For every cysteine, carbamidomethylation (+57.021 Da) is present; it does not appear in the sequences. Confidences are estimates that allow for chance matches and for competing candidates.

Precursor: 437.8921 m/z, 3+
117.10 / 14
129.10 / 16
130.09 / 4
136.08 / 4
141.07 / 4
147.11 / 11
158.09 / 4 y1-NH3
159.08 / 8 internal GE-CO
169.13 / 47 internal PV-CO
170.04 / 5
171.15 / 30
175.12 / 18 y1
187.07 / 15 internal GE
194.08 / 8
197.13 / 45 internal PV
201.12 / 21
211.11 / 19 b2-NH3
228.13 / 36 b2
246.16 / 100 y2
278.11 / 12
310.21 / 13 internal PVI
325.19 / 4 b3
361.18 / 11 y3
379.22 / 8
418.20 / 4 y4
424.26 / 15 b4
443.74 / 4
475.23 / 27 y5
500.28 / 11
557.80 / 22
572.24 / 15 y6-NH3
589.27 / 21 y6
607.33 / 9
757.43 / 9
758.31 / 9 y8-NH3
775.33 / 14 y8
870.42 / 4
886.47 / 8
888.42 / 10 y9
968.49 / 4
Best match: VQPVIGENGGDAR (prob. 99%)
Mods: none | Elemental formula: C54H90N18O20 | Theoretical neutral mass: 1310.6579 Da | Share of listed intensity explained: 68% | From protein: Oxysterol-binding protein 1 (OSBP, P22059) | Species: Homo sapiens | Order not shown by the fragments: V1-Q2, G6-E7

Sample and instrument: Organism(s): Homo sapiens. Digest: trypsin. The peptide ions were fragmented by HCD.